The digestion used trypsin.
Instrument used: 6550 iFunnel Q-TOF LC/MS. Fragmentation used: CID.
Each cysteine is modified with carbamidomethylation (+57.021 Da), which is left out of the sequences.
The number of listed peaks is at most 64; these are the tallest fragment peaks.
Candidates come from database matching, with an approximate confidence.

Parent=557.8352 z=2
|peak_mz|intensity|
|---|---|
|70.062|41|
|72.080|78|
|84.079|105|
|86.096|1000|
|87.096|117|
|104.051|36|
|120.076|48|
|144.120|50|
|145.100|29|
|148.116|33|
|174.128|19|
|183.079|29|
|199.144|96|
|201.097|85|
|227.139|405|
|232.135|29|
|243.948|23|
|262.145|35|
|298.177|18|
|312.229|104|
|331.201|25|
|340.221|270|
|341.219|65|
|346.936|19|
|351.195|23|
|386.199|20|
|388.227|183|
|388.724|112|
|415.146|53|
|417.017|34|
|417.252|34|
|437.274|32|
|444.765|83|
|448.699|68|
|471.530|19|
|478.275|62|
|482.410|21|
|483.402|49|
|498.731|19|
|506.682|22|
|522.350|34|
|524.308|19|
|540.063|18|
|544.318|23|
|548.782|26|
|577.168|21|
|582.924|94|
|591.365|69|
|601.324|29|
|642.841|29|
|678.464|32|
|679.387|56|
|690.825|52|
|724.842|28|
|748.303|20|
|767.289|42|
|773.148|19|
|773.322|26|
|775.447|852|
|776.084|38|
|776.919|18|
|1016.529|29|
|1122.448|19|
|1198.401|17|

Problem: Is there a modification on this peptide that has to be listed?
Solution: Yes (acetylation on the N-terminus).

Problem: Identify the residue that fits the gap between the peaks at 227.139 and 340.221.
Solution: Taking the difference yields 113.082, in agreement with leucine or isoleucine (L/I), residue mass 113.084.

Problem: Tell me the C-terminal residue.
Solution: The residue is arginine (R).

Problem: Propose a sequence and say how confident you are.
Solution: {"[+42.0106]-ALIPSLFVGR": 0.99}

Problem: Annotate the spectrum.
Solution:
mz,ion
86.10,imm L/I
775.45,y7
227.14,b2
340.22,b3
388.23,y7++
312.23,a3
199.14,a2
444.77,y8++
72.08,imm V
591.37,y5
478.28,y4
70.06,imm P
417.25,internal LFVG
437.27,b4
524.31,b5
298.18,internal IPS